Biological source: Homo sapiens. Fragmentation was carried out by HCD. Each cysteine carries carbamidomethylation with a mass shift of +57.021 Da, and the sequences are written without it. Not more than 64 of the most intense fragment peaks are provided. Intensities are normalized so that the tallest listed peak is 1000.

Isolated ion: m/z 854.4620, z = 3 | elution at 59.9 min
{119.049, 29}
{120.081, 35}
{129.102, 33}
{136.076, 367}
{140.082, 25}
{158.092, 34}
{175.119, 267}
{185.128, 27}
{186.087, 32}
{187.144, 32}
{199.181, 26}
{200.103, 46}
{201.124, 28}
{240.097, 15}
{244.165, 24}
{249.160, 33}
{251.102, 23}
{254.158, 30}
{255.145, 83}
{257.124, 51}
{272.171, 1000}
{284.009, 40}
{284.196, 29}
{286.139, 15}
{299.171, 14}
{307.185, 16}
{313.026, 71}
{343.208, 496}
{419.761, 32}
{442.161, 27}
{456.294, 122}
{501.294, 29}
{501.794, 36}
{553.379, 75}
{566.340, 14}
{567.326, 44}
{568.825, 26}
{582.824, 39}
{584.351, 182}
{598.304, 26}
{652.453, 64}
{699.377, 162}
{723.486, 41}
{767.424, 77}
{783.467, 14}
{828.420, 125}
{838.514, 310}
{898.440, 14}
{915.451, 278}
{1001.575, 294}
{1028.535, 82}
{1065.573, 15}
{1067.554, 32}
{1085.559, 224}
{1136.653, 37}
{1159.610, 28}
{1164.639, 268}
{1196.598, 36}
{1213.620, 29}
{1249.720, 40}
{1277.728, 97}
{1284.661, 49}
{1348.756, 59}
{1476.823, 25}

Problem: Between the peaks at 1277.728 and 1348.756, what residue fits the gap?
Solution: Between the peaks lies a gap of 71.028, matching alanine (A), for which the residue mass is 71.037.

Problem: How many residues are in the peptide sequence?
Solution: Peptide length = 23 residues.

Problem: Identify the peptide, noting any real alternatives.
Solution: RILGLVADYYIAQGLSEDQLAPR (confidence 0.99)

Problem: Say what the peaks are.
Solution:
272.171: y2
343.208: y3
136.076: Imm-Y
838.514: b8
1001.575: b9
915.451: y8
1164.639: b10
175.119: y1
1085.559: y10
584.351: y5
699.377: y6
828.420: y7
456.294: y4
1277.728: b11
255.145: y2-NH3
1028.535: y9
767.424: b14^2
553.379: b5
652.453: b6
1348.756: b12
257.124: internal AQG
1284.661: y12
200.103: internal AQ
567.326: y5-NH3
723.486: b7
582.824: b10^2
1136.653: a10
1196.598: y11-NH3
501.794: b9^2 isotope
158.092: y1-NH3
186.087: internal QG
419.761: b8^2
1067.554: y10-H2O
1213.620: y11
284.196: internal ILG
501.294: b9^2
201.124: internal LS
442.161: internal DYY
185.128: internal IA
598.304: y11-H2O^2
1476.823: b13
286.139: internal VAD
299.171: internal QGL

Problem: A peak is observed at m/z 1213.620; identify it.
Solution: The peak at m/z 1213.620 is y11: the last 11 residues (QGLSEDQLAPR), charge 1+.